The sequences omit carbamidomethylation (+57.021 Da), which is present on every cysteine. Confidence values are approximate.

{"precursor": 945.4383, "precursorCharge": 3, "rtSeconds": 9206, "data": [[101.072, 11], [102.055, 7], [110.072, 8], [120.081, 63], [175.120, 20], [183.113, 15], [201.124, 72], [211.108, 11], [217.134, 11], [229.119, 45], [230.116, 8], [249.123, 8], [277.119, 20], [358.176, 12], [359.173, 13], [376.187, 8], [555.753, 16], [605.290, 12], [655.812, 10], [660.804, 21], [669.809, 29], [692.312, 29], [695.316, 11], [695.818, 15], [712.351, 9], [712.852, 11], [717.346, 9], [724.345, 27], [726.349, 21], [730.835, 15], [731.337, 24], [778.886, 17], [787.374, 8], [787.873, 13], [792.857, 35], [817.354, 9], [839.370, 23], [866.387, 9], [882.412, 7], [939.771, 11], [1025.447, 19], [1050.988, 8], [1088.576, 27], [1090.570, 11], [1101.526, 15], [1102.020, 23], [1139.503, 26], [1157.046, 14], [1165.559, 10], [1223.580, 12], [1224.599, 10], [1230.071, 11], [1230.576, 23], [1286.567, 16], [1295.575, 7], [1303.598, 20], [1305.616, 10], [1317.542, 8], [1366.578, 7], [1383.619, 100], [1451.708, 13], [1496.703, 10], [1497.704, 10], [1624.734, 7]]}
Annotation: 101.072 = immonium Q, 102.055 = a1, 110.072 = immonium H, 120.081 = immonium F, 175.120 = y1, 201.124 = a2, 211.108 = b2-H2O, 229.119 = b2, 230.116 = QT internal, 249.123 = FE-CO internal, 277.119 = FE internal, 358.176 = b3-H2O, 359.173 = PFN internal, 376.187 = b3, 660.804 = b11-H2O^2, 669.809 = b11^2, 692.312 = y10^2, 717.346 = b12-H2O^2, 724.345 = y5, 726.349 = b12^2, 839.370 = y6, 939.771 = parent-NH3^3, 1025.447 = y7, 1050.988 = y16^2, 1101.526 = y17^2, 1102.020 = y17^2 iso1, 1139.503 = y8, 1157.046 = y18-NH3^2, 1165.559 = y18^2, 1230.071 = y19^2, 1230.576 = y19^2 iso1, 1286.567 = y9, 1303.598 = y20^2, 1366.578 = y10-NH3, 1383.619 = y10, 1451.708 = b12, 1496.703 = y11, 1497.704 = y11 iso1
Proposed peptide: EVFEQTTTHHQIPFNWDCEFIR
Estimated confidence: 99%
Elemental formula: C128H180N34O38S
Calculated monoisotopic mass: 2833.2918 Da
Precursor mass error: +0.4 ppm
Intensity explained: 70%
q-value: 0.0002
Source protein: Solute carrier family 25 member 12 (SLC25A12, A0A8V0ZPU4)
Residues: 114-135
Organism: Gallus gallus
Order not shown by the fragments: E1-V2, T7-Q11, C18-I21

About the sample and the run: Proteolysis: trypsin. Fragmentation was carried out by HCD, with Q Exactive as the instrument.